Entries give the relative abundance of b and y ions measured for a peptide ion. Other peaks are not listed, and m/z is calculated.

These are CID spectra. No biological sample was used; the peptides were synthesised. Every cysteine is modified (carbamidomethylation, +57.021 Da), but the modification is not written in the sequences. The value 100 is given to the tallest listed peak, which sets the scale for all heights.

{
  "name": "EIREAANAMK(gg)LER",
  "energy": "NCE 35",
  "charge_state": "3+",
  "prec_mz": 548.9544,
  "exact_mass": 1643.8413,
  "peaks": [[175.119, 14, "y1"], [243.134, 9, "b2"], [300.161, 2, "b5(2+)"], [304.162, 32, "y2"], [330.195, 17, "y4(2+)"], [392.701, 10, "b7(2+)"], [395.716, 46, "y5(2+)"], [399.235, 5, "b3"], [417.246, 86, "y3"], [428.220, 34, "b8(2+)"], [431.234, 37, "y6(2+)"], [488.256, 19, "y7(2+)"], [493.740, 12, "b9(2+)"], [523.774, 14, "y8(2+)"], [528.278, 25, "b4"], [559.293, 5, "y9(2+)"], [599.315, 9, "b5"], [614.809, 15, "b10(2+)"], [623.814, 2, "y10(2+)"], [659.383, 100, "y4"], [670.352, 26, "b6"], [671.351, 19, "b11(2+)"], [701.865, 7, "y11(2+)"], [735.872, 23, "b12(2+)"], [758.407, 2, "y12(2+)"], [784.395, 30, "b7"], [790.424, 47, "y5"], [855.432, 42, "b8"], [861.461, 13, "y6"], [975.504, 4, "y7"], [986.472, 24, "b9"]]
}

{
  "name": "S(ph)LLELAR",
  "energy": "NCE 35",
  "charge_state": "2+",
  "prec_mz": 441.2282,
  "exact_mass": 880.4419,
  "peaks": [[175.119, 13, "y1"], [244.645, 3, "y4(2+)"], [246.156, 29, "y2"], [281.090, 14, "b2"], [301.187, 12, "y5(2+)"], [359.240, 53, "y3"], [394.174, 66, "b3"], [488.283, 100, "y4"], [523.216, 26, "b4"], [601.367, 46, "y5"], [636.300, 12, "b5"], [707.338, 6, "b6"]]
}

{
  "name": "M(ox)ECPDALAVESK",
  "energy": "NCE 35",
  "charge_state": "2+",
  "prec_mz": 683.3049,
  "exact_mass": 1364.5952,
  "peaks": [[234.145, 6, "y2"], [277.085, 10, "b2"], [359.211, 1, "y7(2+)"], [363.187, 11, "y3"], [437.116, 44, "b3"], [462.256, 13, "y4"], [465.251, 4, "y9(2+)"], [533.293, 22, "y5"], [534.169, 9, "b4"], [545.266, 23, "y10(2+)"], [609.787, 5, "y11(2+)"], [646.377, 11, "y6"], [649.196, 5, "b5"], [717.414, 7, "y7"], [720.233, 4, "b6"], [832.441, 4, "y8"], [833.317, 13, "b7"], [904.354, 10, "b8"], [929.494, 100, "y9"], [1003.422, 17, "b9"], [1089.525, 52, "y10"], [1132.465, 9, "b10"], [1218.567, 10, "y11"], [1219.497, 8, "b11"]]
}

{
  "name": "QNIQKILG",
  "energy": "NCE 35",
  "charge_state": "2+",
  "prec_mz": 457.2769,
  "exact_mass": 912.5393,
  "peaks": [[189.123, 31, "y2"], [215.655, 5, "y4(2+)"], [243.109, 26, "b2"], [302.207, 16, "y3"], [336.226, 18, "y6(2+)"], [356.193, 19, "b3"], [393.248, 6, "y7(2+)"], [419.761, 3, "b7(2+)"], [430.302, 100, "y4"], [484.251, 5, "b4"], [558.361, 61, "y5"], [612.346, 2, "b5"], [671.445, 25, "y6"], [725.430, 9, "b6"], [785.488, 3, "y7"]]
}

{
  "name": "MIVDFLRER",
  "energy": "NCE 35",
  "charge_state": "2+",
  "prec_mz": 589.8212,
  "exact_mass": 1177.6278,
  "peaks": [[175.119, 8, "y1"], [245.132, 13, "b2"], [287.177, 2, "y4(2+)"], [304.162, 6, "y2"], [344.200, 2, "b3"], [360.711, 100, "y5(2+)"], [418.225, 8, "y6(2+)"], [459.227, 8, "b4"], [460.263, 5, "y3"], [467.759, 17, "y7(2+)"], [524.301, 8, "y8(2+)"], [573.347, 6, "y4"], [606.296, 1, "b5"], [719.380, 1, "b6"], [720.415, 13, "y5"], [835.442, 6, "y6"], [875.481, 8, "b7"], [934.510, 7, "y7"], [1004.523, 29, "b8"]]
}

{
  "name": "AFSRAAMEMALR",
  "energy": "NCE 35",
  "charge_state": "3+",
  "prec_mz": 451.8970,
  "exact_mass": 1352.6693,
  "peaks": [[175.119, 8, "y1"], [219.113, 15, "b2"], [231.627, 1, "b4(2+)"], [245.644, 8, "y4(2+)"], [288.203, 25, "y2"], [302.664, 9, "b6(2+)"], [306.145, 2, "b3"], [310.165, 5, "y5(2+)"], [359.240, 55, "y3"], [368.184, 16, "b7(2+)"], [375.685, 17, "y6(2+)"], [411.204, 2, "y7(2+)"], [432.705, 32, "b8(2+)"], [462.246, 4, "b4"], [490.281, 58, "y4"], [498.225, 16, "b9(2+)"], [524.773, 9, "y9(2+)"], [533.283, 9, "b5"], [568.289, 100, "y10(2+)"], [590.286, 1, "b11(2+)"], [604.320, 12, "b6"], [619.323, 39, "y5"], [641.823, 13, "y11(2+)"], [735.361, 12, "b7"], [750.364, 7, "y6"], [864.403, 9, "b8"]]
}

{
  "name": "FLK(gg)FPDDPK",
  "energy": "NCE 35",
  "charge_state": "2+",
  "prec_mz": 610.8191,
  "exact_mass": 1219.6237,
  "peaks": [[244.166, 75, "y2"], [261.160, 9, "b2"], [359.193, 5, "y3"], [359.674, 1, "y6(2+)"], [374.213, 1, "b5(2+)"], [474.219, 3, "y4"], [480.743, 52, "y7(2+)"], [489.240, 1, "b7(2+)"], [503.298, 77, "b3"], [537.285, 10, "y8(2+)"], [537.766, 6, "b8(2+)"], [571.272, 55, "y5"], [650.366, 40, "b4"], [718.341, 98, "y6"], [747.419, 2, "b5"], [862.446, 7, "b6"], [960.479, 37, "y7"], [977.473, 100, "b7"], [1073.563, 2, "y8"], [1074.526, 2, "b8"]]
}

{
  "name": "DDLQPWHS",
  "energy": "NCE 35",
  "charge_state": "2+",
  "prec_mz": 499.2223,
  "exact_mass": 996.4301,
  "peaks": [[231.061, 3, "b2"], [243.109, 3, "y2"], [327.653, 2, "y5(2+)"], [344.145, 24, "b3"], [384.195, 11, "y6(2+)"], [429.188, 2, "y3"], [441.709, 6, "y7(2+)"], [446.701, 4, "b7(2+)"], [472.204, 46, "b4"], [526.241, 100, "y4"], [654.299, 13, "y5"], [755.336, 3, "b6"], [767.383, 5, "y6"]]
}